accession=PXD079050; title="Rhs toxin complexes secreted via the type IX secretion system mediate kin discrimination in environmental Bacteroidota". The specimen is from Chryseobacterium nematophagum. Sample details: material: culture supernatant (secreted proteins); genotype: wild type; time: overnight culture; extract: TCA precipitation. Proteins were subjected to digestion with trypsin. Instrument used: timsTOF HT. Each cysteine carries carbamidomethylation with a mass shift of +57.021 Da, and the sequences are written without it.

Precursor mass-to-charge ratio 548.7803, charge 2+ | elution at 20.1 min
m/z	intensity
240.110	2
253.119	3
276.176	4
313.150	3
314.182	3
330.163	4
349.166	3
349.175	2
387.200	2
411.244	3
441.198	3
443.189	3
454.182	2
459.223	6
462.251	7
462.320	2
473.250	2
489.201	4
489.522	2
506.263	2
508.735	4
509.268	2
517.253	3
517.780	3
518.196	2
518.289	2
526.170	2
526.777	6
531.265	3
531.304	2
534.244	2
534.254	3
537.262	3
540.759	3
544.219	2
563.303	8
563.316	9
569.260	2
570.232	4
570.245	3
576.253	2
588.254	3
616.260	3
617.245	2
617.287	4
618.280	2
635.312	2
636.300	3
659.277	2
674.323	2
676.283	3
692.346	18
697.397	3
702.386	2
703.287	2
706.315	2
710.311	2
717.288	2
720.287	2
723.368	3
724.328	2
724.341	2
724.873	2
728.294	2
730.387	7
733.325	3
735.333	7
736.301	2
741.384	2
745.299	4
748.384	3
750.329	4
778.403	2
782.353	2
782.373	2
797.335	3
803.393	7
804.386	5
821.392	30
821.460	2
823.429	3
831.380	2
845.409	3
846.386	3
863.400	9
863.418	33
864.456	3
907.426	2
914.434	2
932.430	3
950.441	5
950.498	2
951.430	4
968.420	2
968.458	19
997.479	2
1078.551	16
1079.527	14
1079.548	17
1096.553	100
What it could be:
* KFEETIDSK - secure, 99%
Monoisotopic mass: 1095.5448 Da; Precursor mass error: +1.1 ppm; Intensity explained: 51%; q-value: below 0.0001; Taxon: Chryseobacterium nematophagum; Order not fixed by the main ion series: none
Fragment ions: 276.176 is b(2) | 349.175 is y(3) | 387.200 is b(3)-18 | 462.251 is y(4) | 506.263 is a(4) | 534.254 is b(4) | 563.303 is y(5) | 617.287 is b(5)-18 | 618.280 is b(5)-17 | 635.312 is b(5) | 674.323 is y(6)-18 | 692.346 is y(6) | 730.387 is b(6)-18 | 748.384 is b(6) | 803.393 is y(7)-18 | 821.392 is y(7) | 845.409 is b(7)-18 | 846.386 is b(7)-17 | 863.418 is b(7) | 932.430 is b(8)-18 | 950.441 is b(8) | 951.430 is y(8)-17 | 968.458 is y(8) | 1096.553 is precursor